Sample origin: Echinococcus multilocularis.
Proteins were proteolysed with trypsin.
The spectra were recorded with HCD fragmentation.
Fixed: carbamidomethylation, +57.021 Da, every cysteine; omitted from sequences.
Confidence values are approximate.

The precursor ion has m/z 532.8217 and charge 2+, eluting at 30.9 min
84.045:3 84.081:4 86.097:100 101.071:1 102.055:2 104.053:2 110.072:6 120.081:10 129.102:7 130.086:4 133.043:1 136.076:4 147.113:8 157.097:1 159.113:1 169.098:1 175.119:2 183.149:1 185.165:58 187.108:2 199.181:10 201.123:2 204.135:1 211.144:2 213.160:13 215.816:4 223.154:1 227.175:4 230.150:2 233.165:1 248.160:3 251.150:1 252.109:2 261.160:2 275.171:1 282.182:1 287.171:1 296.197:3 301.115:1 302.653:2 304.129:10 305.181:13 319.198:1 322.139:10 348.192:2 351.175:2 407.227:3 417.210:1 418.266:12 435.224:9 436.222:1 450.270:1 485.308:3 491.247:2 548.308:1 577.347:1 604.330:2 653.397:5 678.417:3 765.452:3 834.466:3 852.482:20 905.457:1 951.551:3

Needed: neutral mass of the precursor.
1063.629 Da, calculated as (m/z − 1.00728) × 2.

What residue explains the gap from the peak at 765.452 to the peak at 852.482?
For a gap of 87.030, the match is serine (S), with residue mass 87.032.

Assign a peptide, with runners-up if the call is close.
IVSSFIIGTK, confident, 99%

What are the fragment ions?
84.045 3 unknown
84.081 4 imm. K-NH3
86.097 100 imm. L/I
101.071 1 unknown
102.055 2 unknown
104.053 2 unknown
110.072 6 unknown
120.081 10 imm. F
129.102 7 y1-H2O
130.086 4 y1-NH3
133.043 1 unknown
136.076 4 unknown
147.113 8 y1
157.097 1 unknown
159.113 1 int VS-CO
169.098 1 int VS-H2O
175.119 2 unknown
183.149 1 unknown
185.165 58 a2
187.108 2 int VS
199.181 10 int II-CO
201.123 2 unknown
204.135 1 unknown
211.144 2 unknown
213.160 13 b2
215.816 4 unknown
223.154 1 unknown
227.175 4 int II
230.150 2 y2-H2O
233.165 1 int FI-CO
248.160 3 y2
251.150 1 unknown
252.109 2 unknown
261.160 2 int FI
275.171 1 unknown
282.182 1 b3-H2O
287.171 1 y3-H2O
296.197 3 unknown
301.115 1 unknown
302.653 2 unknown
304.129 10 int SSF-H2O
305.181 13 y3
319.198 1 unknown
322.139 10 int SSF
348.192 2 int SFI
351.175 2 unknown
407.227 3 unknown
417.210 1 unknown
418.266 12 y4
435.224 9 int SSFI
436.222 1 unknown
450.270 1 unknown
485.308 3 unknown
491.247 2 unknown
548.308 1 unknown
577.347 1 unknown
604.330 2 unknown
653.397 5 unknown
678.417 3 y6
765.452 3 y7
834.466 3 y8-H2O
852.482 20 y8
905.457 1 unknown
951.551 3 y9